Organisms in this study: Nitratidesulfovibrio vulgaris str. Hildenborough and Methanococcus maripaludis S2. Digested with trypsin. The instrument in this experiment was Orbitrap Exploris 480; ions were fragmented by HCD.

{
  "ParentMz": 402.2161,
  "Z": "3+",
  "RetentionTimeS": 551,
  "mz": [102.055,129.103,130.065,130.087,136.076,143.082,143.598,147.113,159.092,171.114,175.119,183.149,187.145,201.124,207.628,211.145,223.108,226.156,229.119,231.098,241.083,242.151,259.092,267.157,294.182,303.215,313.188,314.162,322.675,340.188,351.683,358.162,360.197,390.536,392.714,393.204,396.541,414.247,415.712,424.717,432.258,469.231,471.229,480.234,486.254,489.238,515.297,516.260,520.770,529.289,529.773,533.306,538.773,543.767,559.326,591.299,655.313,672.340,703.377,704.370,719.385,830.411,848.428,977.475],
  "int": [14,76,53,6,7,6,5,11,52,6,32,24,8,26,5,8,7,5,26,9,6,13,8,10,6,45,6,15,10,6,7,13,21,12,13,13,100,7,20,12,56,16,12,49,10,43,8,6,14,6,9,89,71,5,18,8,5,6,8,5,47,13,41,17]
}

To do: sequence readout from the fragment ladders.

Neutral mass 1203.626 Da (precursor m/z 402.2161, 3+).

y ladder from the C-terminus, baseline water + proton = 19.018:
y1 175.119: +156.101 = R
y2 303.215: +128.096 = K
y3 432.258: +129.043 = E
y4 533.306: +101.048 = T
y5 719.385: +186.079 = W
y6 848.428: +129.043 = E
y7 977.475: +129.047 = E
End of the y ladder to MH+: 227.16 = a gap, perhaps K + V

The b ladder begins at 1.007 (a proton) and is read from the N-terminus:
b? 486.254: +485.247 = a gap that this step does not resolve
b? 672.340: +186.086 = W

What the steps support is [227.16]EEWTEKR; they leave the rest open.

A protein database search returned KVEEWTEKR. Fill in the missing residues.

227.16: KV, 227.163 by calculation
The peptide's calculated mass is 1203.625 Da.

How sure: 0.99
Peak annotations:
102.055 immonium E
143.598 y2-NH3++
159.092 immonium W
175.119 y1
201.124 int(VE-CO)
207.628 y3-H2O++
211.145 b2-NH3
229.119 int(VE)
231.098 int(TE)
241.083 int(EE-H2O)
259.092 int(EE)
267.157 y4++
303.215 y2
340.188 b3-NH3
351.683 y5-NH3++
358.162 int(VEE)
360.197 y5++
396.541 prec-NH3+++
414.247 y3-H2O
415.712 y6-H2O++
424.717 y6++
432.258 y3
469.231 b4-NH3
480.234 y7-H2O++
486.254 b4
489.238 y7++
515.297 y4-H2O
529.773 y8-H2O++
533.306 y4
538.773 y8++
655.313 b5-NH3
672.340 b5
719.385 y5
830.411 y6-H2O
848.428 y6
977.475 y7